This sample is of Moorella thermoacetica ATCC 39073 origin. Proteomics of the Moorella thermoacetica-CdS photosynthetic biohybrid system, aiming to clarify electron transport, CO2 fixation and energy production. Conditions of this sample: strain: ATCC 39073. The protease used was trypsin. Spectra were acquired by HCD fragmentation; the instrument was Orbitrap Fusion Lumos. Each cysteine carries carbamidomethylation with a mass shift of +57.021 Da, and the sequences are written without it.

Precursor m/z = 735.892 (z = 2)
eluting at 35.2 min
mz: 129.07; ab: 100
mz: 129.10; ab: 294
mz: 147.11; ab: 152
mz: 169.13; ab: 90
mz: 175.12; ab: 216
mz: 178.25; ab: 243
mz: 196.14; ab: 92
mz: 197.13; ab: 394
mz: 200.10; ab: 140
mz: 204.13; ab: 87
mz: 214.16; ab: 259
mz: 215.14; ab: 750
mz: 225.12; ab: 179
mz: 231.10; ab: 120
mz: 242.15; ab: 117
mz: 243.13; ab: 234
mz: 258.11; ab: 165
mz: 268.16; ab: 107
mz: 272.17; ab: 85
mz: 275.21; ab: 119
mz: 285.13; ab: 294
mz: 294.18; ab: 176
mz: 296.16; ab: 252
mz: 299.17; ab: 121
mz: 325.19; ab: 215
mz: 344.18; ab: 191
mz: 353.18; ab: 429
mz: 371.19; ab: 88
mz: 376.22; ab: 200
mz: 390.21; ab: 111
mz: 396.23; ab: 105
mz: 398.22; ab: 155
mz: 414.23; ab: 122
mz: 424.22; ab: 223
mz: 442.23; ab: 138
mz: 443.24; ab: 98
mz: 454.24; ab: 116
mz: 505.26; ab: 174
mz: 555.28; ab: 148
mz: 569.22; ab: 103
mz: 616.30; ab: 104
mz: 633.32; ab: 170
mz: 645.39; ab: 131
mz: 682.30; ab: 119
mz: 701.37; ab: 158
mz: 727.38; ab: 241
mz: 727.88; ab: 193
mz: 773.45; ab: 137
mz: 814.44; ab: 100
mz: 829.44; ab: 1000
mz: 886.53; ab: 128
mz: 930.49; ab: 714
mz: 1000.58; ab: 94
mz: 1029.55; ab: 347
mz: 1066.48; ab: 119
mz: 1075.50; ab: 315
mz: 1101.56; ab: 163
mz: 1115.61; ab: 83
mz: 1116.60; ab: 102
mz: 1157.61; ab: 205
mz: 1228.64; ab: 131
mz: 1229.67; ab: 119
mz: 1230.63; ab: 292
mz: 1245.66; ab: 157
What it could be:
1. ELAGAVTPVQETAGK (confidence 99%)
Mods: none; Molecular formula: C63H107N17O23; Backbone bonds with an ion: 11 of 14; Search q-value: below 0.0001; Organism: Moorella thermoacetica; Order taken from the database: E1-L2, P8-V9, T12-A13
Peak annotations: internal-AG = 129.07 | y1-H2O = 129.10 | y1 = 147.11 | internal-PV-CO = 169.13 | internal-PV = 197.13 | internal-AGA = 200.10 | y2 = 204.13 | a2 = 215.14 | b2-H2O = 225.12 | internal-ET = 231.10 | b2 = 243.13 | internal-QE = 258.11 | b3-H2O = 296.16 | internal-AGAV = 299.17 | internal-PVQ = 325.19 | b4-H2O = 353.18 | b4 = 371.19 | y4 = 376.22 | a5 = 414.23 | b5-H2O = 424.22 | b5 = 442.23 | y5 = 505.26 | internal-PVQET = 555.28 | y6-NH3 = 616.30 | y6 = 633.32 | parent-NH3 2+ = 727.38 | y8 = 829.44 | y9 = 930.49 | y10 = 1029.55 | y12 = 1157.61 | y13 = 1228.64
Probably mixed in: QLDDNLQEQLKK, charge 2, m/z 736.40; its peaks: b2 = 242.15 | y2 = 275.21 | y5 = 645.39 | y6 = 773.45 | y8 = 1000.58 | y9 = 1115.61 | y10 = 1230.63